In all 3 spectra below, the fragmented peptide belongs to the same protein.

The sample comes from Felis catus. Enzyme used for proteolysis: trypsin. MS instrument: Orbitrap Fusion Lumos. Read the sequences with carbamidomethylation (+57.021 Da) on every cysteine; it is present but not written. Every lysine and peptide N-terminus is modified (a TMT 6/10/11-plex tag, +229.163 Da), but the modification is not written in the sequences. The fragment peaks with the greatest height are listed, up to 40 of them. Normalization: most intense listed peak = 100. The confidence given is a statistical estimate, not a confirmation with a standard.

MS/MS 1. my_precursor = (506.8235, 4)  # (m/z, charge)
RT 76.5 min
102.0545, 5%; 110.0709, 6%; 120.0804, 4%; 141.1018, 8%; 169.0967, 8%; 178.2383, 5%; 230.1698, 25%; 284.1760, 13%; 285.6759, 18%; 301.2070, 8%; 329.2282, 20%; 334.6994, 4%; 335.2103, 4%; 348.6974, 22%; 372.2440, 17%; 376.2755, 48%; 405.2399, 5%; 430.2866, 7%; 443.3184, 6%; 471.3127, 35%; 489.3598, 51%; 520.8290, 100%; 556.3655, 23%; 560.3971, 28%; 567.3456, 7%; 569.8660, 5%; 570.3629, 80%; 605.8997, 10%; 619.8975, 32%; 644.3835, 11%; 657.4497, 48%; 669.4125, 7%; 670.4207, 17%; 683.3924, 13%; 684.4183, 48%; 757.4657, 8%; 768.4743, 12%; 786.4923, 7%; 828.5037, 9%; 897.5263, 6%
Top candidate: AAVPDKVVEPALK
Conf.: 99%
Interpreted peaks:
376.2755 y1 +K
489.3598 y2 +L
560.3971 y3 +A
657.4497 y4 +P
329.2282 y4 2+
786.4923 y5 +E
301.2070 b1 +A
372.2440 b2 +A
471.3127 b3 +V
683.3924 b5 +PD
520.8290 b6 2+ +K
570.3629 b7 2+ +V
619.8975 b8 2+ +V
684.4183 b9 2+ +E
443.3184 a3
141.1018 internal PA-CO
169.0967 internal PA
669.4125 internal VPDK
897.5263 internal PDKVVE
102.0545 E immonium
230.1698 intact tag

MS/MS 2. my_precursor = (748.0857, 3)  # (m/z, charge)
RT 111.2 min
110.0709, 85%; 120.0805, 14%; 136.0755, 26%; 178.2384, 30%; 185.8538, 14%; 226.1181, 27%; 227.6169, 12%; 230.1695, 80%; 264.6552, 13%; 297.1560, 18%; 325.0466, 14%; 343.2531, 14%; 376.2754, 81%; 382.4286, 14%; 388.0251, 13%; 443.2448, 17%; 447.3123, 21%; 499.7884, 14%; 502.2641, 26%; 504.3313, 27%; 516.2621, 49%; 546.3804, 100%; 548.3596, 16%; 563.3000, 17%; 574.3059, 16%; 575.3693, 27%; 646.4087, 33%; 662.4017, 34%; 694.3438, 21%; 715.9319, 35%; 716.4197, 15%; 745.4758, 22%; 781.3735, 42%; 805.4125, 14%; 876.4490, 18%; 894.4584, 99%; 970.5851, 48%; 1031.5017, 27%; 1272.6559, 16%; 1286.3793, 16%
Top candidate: FDAMSLHIQPQVAAQK
Conf.: 99%
Interpreted peaks:
376.2754 y1 +K
504.3313 y2 +Q
575.3693 y3 +A
646.4087 y4 +A
745.4758 y5 +V
970.5851 y7 +PQ
563.3000 b3 +FDA
694.3438 b4 +M
781.3735 b5 +S
894.4584 b6 +L
516.2621 b7 2+ +H
1272.6559 b9 +IQ
876.4490 b6-H2O
226.1181 internal QP
110.0709 H immonium
120.0805 F immonium
230.1695 intact tag

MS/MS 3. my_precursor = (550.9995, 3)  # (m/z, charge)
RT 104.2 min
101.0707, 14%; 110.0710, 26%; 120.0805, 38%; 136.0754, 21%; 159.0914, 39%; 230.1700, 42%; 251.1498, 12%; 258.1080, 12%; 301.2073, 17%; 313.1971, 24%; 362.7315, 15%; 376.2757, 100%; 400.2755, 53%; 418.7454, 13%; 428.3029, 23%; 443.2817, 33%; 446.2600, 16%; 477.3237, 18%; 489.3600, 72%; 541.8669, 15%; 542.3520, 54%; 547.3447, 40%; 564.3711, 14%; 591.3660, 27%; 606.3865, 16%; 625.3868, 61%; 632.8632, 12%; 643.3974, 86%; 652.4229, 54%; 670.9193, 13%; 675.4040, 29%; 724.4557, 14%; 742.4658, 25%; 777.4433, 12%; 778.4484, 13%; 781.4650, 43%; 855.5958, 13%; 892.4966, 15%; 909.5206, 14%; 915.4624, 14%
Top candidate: AAAVTVQEYLK
Conf.: 99%
Interpreted peaks:
376.2757 y1 +K
489.3600 y2 +L
652.4229 y3 +Y
781.4650 y4 +E
909.5206 y5 +Q
301.2073 b1 +A
443.2817 b3 +AA
542.3520 b4 +V
643.3974 b5 +T
742.4658 b6 +V
892.4966 y5-NH3
446.2600 y5-H2O 2+
625.3868 b5-H2O
724.4557 b6-H2O
258.1080 internal QE
101.0707 Q immonium
136.0754 Y immonium
230.1700 intact tag

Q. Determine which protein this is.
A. Villin-1 (VIL1, A0ABI7YPH3).

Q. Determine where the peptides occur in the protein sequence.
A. AAVPDKVVEPALK (238-250), FDAMSLHIQPQVAAQK (375-390), AAAVTVQEYLK (673-683).

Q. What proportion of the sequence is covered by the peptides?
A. Coverage by residue: 40 of 827 (5%).